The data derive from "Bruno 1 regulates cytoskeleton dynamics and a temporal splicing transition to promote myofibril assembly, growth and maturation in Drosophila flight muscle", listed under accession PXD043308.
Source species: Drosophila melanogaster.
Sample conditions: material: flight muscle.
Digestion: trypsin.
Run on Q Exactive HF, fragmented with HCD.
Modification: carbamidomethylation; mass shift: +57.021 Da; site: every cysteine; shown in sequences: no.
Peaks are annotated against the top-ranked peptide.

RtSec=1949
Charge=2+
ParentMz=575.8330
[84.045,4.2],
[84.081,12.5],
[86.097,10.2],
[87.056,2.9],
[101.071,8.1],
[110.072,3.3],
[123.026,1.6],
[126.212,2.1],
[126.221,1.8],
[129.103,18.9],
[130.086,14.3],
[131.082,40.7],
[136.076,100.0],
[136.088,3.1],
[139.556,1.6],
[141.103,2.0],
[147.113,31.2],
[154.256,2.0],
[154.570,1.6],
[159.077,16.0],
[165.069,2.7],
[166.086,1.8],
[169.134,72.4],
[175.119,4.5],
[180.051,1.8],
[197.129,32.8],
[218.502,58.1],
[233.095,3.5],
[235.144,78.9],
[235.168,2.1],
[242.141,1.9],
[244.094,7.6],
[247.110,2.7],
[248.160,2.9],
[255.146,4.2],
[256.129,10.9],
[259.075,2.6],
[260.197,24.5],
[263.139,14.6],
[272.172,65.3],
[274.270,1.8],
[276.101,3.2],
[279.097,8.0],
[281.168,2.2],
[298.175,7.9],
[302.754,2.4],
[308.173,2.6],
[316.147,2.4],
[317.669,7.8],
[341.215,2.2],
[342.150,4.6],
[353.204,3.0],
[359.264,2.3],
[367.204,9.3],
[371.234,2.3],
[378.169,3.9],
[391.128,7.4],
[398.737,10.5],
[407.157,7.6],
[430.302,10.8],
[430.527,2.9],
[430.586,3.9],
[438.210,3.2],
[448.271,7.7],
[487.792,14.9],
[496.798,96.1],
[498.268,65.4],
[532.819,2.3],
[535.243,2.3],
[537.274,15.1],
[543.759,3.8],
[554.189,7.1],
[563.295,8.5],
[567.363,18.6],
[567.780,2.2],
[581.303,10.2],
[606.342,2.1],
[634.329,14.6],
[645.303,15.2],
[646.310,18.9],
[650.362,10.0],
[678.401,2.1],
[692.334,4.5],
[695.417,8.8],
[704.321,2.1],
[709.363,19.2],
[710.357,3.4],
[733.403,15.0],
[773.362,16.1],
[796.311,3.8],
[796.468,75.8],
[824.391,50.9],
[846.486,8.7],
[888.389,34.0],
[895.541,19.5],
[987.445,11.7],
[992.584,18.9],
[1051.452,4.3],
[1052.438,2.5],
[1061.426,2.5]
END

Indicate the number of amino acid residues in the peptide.
Length: 11 residues.

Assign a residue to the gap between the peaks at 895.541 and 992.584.
The residue mass of proline (P) is 97.053, which matches the gap of 97.043.

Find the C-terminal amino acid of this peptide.
Lysine, i.e. K.

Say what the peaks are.
immonium Q-NH3 84.045
immonium K-NH3 84.081
immonium L/I 86.097
immonium Q 101.071
immonium H 110.072
y1-H2O 129.103
y1-NH3 130.086
a2 131.082
y1 147.113
b2 159.077
b3 256.129
y2 260.197
internal PVT 298.175
internal HAV 308.173
y3 359.264
y7++ 398.737
y4 430.302
internal TQHA 438.210
y8++ 448.271
y9-H2O++ 487.792
y9++ 496.798
internal PVTQH 563.295
y5 567.363
internal PVTQHA 634.329
y6-NH3 678.401
y6 695.417
y7 796.468
y8 895.541
y9 992.584

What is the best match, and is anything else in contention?
SAPVTQHAVLK
Confidence in the match: 99%

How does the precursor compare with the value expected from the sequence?
Expected m/z 575.8326; deviation +0.7 ppm.

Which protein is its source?
Cuticular protein 76Bd, isoform C (Cpr76Bd, M9PFX4), residues 1130 to 1140; number of other genes with the same peptide: 1.